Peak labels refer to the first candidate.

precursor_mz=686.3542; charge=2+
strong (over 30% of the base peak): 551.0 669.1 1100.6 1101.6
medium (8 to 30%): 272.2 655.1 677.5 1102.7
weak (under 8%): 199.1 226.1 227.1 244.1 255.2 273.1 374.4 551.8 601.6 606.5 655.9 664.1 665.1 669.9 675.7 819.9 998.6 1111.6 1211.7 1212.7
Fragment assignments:
374.4 y3 +LNK
1100.6 y9
551.0 y9++
272.2 b2 +[Carbamidomethyl]-LT
998.6 b8
1111.6 b9 +L
677.5 parent-H2O++
1101.6 y9 13C
Putative peptide: [Carbamidomethyl]-LTPEEEEILNK
ID confidence: long shot
Precursor neutral mass: 1370.694 Da

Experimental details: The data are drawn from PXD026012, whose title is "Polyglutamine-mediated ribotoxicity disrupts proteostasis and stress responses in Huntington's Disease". Species listed for the study: Homo sapiens and Mus musculus. Conditions of this sample: method: CID, ion trap MS/MS peak list (MaxQuant). The proteins underwent trypsin digestion. Low-resolution MS/MS; allow 0.5 m/z on fragment masses.